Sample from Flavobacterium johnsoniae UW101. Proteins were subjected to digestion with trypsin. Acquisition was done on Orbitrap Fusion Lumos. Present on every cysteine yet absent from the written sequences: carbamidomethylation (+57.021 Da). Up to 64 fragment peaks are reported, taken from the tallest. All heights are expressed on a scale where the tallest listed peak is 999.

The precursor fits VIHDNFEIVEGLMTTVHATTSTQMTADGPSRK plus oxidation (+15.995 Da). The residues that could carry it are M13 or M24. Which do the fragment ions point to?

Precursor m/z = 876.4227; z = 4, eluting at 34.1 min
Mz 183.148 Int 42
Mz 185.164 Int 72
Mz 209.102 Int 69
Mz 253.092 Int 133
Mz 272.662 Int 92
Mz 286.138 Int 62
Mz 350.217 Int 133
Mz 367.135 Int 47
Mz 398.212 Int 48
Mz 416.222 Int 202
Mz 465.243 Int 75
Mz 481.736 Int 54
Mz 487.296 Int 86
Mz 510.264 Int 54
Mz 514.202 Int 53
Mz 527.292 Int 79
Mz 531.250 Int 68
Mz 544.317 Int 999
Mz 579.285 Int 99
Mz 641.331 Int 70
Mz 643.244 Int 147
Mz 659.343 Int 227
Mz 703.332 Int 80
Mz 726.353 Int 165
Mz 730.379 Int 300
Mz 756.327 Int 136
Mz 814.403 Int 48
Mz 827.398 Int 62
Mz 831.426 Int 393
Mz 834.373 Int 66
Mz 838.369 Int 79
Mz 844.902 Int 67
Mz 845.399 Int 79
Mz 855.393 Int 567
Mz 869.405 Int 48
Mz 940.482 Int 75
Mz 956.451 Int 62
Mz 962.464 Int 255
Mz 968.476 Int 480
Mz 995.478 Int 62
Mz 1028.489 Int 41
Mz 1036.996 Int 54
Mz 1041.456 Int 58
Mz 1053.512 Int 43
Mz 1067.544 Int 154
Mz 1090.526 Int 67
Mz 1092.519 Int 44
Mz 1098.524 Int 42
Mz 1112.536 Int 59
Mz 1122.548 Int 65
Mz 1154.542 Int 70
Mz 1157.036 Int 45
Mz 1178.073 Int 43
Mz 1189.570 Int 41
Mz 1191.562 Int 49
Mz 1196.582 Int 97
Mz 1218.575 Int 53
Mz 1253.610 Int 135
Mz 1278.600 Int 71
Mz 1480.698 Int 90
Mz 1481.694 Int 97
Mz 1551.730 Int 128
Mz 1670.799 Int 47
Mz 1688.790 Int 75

There is a fit between y9 at 962.464, y15 at 1551.730 and y16 at 1688.790 and M13, and none between y9 at 962.464, y15 at 1551.730 and y16 at 1688.790 and M24. The site is M13, that is, VIHDNFEIVEGLM[Oxidation]TTVHATTSTQMTADGPSRK.

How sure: secure
Explained peaks: {"487.296": "y4", "544.317": "y5", "272.662": "y5++", "659.343": "y6", "730.379": "y7", "831.426": "y8", "962.464": "y9", "481.736": "y9++", "1090.526": "y10", "1191.562": "y11", "1278.600": "y12", "1480.698": "y14", "1551.730": "y15", "1688.790": "y16", "844.902": "y16++", "995.478": "y19++", "1218.575": "y23++", "350.217": "b3", "465.243": "b4", "579.285": "b5", "726.353": "b6", "855.393": "b7", "968.476": "b8", "1067.544": "b9", "1196.582": "b10", "1253.610": "b11", "527.292": "y5-NH3", "641.331": "y6-H2O", "814.403": "y8-NH3", "838.369": "b7-NH3", "1053.512": "b19-H2O++", "185.164": "a2", "827.398": "a7", "940.482": "a8", "209.102": "HA internal", "253.092": "HD internal", "286.138": "VEG internal", "367.135": "HDN internal", "398.212": "GPSR internal", "514.202": "HDNF internal", "845.399": "y16++ isotope", "1481.694": "y14 isotope"}